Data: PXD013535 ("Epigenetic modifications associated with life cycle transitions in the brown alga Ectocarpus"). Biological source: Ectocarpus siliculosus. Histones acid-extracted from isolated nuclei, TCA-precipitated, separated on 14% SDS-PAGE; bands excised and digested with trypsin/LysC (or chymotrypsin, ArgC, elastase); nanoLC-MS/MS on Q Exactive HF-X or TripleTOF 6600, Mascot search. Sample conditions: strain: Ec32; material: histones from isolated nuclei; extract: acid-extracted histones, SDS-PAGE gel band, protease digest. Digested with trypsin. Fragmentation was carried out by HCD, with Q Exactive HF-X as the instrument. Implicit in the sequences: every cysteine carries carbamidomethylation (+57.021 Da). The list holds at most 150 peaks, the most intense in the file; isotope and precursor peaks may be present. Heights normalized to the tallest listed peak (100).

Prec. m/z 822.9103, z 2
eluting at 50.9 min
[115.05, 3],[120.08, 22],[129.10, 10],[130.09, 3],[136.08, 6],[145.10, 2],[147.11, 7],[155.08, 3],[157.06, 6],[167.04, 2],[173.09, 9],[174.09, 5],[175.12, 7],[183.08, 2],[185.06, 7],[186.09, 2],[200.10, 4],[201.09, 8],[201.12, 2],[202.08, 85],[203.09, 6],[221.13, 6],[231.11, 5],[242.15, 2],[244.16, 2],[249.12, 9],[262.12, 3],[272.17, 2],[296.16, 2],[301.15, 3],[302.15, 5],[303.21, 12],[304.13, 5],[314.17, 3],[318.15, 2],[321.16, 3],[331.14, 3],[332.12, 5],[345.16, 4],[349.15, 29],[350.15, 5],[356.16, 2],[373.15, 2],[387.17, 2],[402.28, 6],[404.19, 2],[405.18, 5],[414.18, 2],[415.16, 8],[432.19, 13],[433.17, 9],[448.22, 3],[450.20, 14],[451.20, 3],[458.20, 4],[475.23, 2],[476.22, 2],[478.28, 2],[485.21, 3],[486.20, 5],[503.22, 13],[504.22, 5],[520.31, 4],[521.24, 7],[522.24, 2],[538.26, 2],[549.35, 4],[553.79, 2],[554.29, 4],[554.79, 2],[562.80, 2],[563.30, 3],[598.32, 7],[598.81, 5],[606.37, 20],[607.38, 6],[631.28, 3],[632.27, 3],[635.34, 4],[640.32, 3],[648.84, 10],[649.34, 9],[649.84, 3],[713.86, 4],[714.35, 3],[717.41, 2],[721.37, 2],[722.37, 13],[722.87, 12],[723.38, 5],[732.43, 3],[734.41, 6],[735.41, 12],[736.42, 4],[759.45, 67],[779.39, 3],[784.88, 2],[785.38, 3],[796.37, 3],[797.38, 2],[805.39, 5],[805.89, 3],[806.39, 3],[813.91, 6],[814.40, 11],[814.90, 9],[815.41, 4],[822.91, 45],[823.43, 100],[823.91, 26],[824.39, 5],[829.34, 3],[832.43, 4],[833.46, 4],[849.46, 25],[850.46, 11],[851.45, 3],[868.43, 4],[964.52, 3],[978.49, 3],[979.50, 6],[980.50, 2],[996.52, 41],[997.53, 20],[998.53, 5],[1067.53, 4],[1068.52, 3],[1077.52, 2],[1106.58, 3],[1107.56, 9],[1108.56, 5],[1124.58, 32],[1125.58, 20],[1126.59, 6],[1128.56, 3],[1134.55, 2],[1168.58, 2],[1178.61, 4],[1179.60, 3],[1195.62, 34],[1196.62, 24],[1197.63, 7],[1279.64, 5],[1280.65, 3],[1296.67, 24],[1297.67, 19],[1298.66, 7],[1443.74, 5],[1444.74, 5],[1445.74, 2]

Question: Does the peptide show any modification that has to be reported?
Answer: No.

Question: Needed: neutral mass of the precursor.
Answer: (m/z − 1.00728) × 2 = 1643.806 Da.

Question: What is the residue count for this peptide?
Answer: Length: 14 residues.

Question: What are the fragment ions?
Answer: 147.11 y1 | 303.21 y2 | 402.28 y3 | 549.35 y4 | 606.37 y5 | 735.41 y6 | 849.46 y7 | 996.52 y8 | 1124.58 y9 | 562.80 y9 2+ | 1195.62 y10 | 598.32 y10 2+ | 1296.67 y11 | 648.84 y11 2+ | 1443.74 y12 | 722.37 y12 2+ | 779.39 y13 2+ | 202.08 b2 | 349.15 b3 | 450.20 b4 | 521.24 b5 | 129.10 y1-H2O | 130.09 y1-NH3 | 717.41 y6-H2O | 832.43 y7-NH3 | 979.50 y8-NH3 | 1106.58 y9-H2O | 1107.56 y9-NH3 | 553.79 y9-H2O 2+ | 554.29 y9-NH3 2+ | 1279.64 y11-NH3 | 640.32 y11-NH3 2+ | 713.86 y12-NH3 2+ | 185.06 b2-NH3 | 331.14 b3-H2O | 332.12 b3-NH3 | 432.19 b4-H2O | 433.17 b4-NH3 | 503.22 b5-H2O | 631.28 b6-H2O | 632.27 b6-NH3 | 174.09 a2 | 321.16 a3 | 813.91 precursor-H2O 2+ | 814.40 precursor-NH3 2+ | 822.91 precursor 2+ | 145.10 int. TA-CO | 155.08 int. TA-H2O | 173.09 int. TA | 200.10 int. AQ | 221.13 int. FT-CO | 231.11 int. FT-H2O | 249.12 int. FT | 262.12 int. NF | 301.15 int. TAQ | 120.08 immonium F | 203.09 b2 isotope | 350.15 b3 isotope | 451.20 b4 isotope | 522.24 b5 isotope | 554.79 y9-NH3 2+ isotope | 563.30 y9 2+ isotope | 598.81 y10 2+ isotope | 607.38 y5 isotope | 649.34 y11 2+ isotope | 649.84 y11 2+ 2nd isotope | 722.87 y12 2+ isotope | 723.38 y12 2+ 2nd isotope | 736.42 y6 isotope | 814.90 precursor-NH3 2+ isotope | 815.41 precursor-NH3 2+ 2nd isotope | 850.46 y7 isotope | 980.50 y8-NH3 isotope | 997.53 y8 isotope | 998.53 y8 2nd isotope | 1108.56 y9-NH3 isotope | 1125.58 y9 isotope | 1126.59 y9 2nd isotope | 1196.62 y10 isotope | 1197.63 y10 2nd isotope | 1280.65 y11-NH3 isotope | 1297.67 y11 isotope | 1298.66 y11 2nd isotope | 1444.74 y12 isotope | 1445.74 y12 2nd isotope

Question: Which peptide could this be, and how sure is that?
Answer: SNFTAQFNEGFVRK (99%)